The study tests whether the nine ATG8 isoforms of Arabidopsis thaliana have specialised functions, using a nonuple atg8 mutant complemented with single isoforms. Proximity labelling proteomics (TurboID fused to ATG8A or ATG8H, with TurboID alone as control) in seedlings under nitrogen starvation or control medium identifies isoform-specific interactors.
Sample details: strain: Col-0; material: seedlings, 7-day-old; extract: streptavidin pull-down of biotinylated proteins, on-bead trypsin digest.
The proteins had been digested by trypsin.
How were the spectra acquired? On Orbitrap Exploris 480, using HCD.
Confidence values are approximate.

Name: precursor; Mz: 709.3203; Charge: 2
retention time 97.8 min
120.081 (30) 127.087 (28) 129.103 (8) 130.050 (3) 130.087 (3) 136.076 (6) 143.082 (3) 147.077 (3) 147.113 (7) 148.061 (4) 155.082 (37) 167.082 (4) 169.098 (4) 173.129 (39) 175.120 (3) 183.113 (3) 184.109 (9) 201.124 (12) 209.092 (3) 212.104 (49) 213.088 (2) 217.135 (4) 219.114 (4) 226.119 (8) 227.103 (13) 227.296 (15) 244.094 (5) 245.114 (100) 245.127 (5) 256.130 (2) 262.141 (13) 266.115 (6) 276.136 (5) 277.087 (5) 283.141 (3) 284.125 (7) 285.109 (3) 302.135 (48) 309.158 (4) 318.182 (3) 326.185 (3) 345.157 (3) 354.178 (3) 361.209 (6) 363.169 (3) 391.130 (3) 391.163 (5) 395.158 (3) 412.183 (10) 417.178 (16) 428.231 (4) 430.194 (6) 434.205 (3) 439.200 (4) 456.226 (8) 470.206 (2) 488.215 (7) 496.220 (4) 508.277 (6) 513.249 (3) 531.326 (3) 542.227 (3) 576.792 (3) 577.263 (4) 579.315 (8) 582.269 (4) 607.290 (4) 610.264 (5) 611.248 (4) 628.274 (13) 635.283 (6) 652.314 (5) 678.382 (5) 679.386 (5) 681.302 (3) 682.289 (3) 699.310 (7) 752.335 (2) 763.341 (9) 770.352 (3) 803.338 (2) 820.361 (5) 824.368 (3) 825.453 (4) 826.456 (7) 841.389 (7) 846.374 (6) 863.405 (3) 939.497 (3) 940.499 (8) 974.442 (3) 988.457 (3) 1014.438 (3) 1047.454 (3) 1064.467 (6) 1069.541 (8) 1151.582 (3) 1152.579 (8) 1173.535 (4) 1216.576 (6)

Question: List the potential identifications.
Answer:
* AAPNPFGDAFQGPE: 99%

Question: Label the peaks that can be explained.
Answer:
* 120.081 = Imm-F
* 130.050 = y1-H2O
* 143.082 = b2
* 148.061 = y1
* 227.103 = y2-H2O
* 244.094 = int GDA
* 245.114 = y2
* 283.141 = int APN
* 284.125 = y3-H2O
* 302.135 = y3
* 309.158 = int PNP
* 326.185 = a4
* 354.178 = b4
* 391.163 = int FGDA
* 412.183 = y4-H2O
* 417.178 = int PFGD
* 430.194 = y4
* 434.205 = b5-NH3
* 456.226 = int PNPF
* 488.215 = int PFGDA
* 513.249 = int PNPFG
* 577.263 = y5
* 628.274 = int PNPFGD
* 635.283 = int PFGDAF
* 752.335 = b8-H2O
* 770.352 = b8
* 824.368 = b9-NH3
* 841.389 = b9
* 988.457 = b10
* 1047.454 = y10-NH3
* 1064.467 = y10
* 1173.535 = b12

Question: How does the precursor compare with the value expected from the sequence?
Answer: Compared with the calculated m/z (709.3228), the error amounts to -3.5 ppm.

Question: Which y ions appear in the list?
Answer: y1, y2, y3, y4, y5 and y10.

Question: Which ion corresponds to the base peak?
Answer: m/z 245.114: y2, the last 2 residues (PE), charge 1+.